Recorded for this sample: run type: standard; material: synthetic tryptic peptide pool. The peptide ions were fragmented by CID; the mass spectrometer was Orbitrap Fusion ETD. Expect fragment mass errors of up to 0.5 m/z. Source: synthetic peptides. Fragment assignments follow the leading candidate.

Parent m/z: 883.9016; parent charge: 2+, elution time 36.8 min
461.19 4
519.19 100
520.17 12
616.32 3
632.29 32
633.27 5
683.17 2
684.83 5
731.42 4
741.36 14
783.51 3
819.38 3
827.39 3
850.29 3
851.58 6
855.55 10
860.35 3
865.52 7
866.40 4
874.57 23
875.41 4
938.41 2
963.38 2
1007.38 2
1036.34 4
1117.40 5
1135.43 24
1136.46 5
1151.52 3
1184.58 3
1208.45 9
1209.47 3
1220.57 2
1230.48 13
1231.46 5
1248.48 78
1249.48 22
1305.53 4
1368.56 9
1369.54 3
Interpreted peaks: [(519.19, "y4"), (632.29, "y5 +L"), (731.42, "y6 +V"), (860.35, "y7 +E"), (1007.38, "y8 +M(+15.99)"), (1151.52, "y10 +GS"), (1208.45, "y11 +G"), (1368.56, "y12 +C(+57.02)"), (684.83, "y12++"), (741.36, "y13++ +L"), (616.32, "b5"), (1036.34, "b9"), (1135.43, "b10 +V"), (1248.48, "b11 +L"), (1117.40, "b10-H2O"), (1230.48, "b11-H2O"), (1220.57, "a11"), (874.57, "prec-H2O++"), (520.17, "y4 13C"), (633.27, "y5 13C"), (1136.46, "b10 13C"), (1209.47, "y11 13C"), (1231.46, "b11-H2O 13C"), (1249.48, "b11 13C"), (1369.54, "y12 13C")]
Top hit: VWLC(+57.02)GGSM(+15.99)EVLPC(+57.02)SR, probability 99%
Elemental formula: C74H119N21O23S3 | Theoretical neutral mass: 1765.7950 Da | Error: -3.6 ppm | Intensity explained: 86% | Cleavages seen: 9 of 14 | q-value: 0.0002 | Measured neutral mass: 1765.789 Da